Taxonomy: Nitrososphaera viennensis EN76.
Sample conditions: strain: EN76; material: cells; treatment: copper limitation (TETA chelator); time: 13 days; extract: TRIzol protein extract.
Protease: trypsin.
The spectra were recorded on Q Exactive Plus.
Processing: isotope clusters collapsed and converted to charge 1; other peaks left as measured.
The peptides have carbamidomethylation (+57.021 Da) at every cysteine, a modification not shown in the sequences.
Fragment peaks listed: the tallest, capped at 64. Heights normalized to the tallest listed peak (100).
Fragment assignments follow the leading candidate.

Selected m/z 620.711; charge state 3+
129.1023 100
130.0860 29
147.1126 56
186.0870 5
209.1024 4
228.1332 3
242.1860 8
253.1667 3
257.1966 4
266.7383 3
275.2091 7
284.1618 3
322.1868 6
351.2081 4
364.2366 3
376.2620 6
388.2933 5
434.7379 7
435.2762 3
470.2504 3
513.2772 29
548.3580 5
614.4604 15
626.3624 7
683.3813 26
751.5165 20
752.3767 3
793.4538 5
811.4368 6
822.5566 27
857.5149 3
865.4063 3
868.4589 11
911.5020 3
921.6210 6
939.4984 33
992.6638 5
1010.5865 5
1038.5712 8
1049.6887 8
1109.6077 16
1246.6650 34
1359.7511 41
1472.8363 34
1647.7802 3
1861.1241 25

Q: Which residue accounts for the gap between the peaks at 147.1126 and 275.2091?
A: The two peaks differ by 128.0965; this matches lysine (K), residue mass 128.0950.

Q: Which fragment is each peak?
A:
* 147.1126 = y1
* 275.2091 = y2
* 388.2933 = y3
* 614.4604 = y5
* 751.5165 = y6
* 376.2620 = y6++
* 822.5566 = y7
* 921.6210 = y8
* 992.6638 = y9
* 1049.6887 = y10
* 513.2772 = b4
* 626.3624 = b5
* 683.3813 = b6
* 811.4368 = b7
* 868.4589 = b8
* 434.7379 = b8++
* 939.4984 = b9
* 470.2504 = b9++
* 1038.5712 = b10
* 1109.6077 = b11
* 1246.6650 = b12
* 1359.7511 = b13
* 1472.8363 = b14
* 793.4538 = b15++
* 857.5149 = b16++
* 129.1023 = y1-H2O
* 130.0860 = y1-NH3
* 257.1966 = y2-H2O
* 253.1667 = b2-NH3
* 911.5020 = a9
* 186.0870 = GQ internal
* 209.1024 = AH internal
* 228.1332 = GAV internal
* 242.1860 = LK internal
* 322.1868 = AHL internal
* 364.2366 = HLI internal

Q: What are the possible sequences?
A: LRQDLGQGAVAHLILKK (confidence 99%)

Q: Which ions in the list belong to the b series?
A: b4, b5, b6, b7, b8, b9, b10, b11, b12, b13, b14, b15 and b16.

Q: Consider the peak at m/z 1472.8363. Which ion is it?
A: That's b14 at m/z 1472.8363, in other words the first 14 residues (LRQDLGQGAVAHLI), charge 1+.

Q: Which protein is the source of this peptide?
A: Putative dephospho-CoA kinase, CoaE (NVIE_025120, A0A060HTJ2), residues 63 to 79.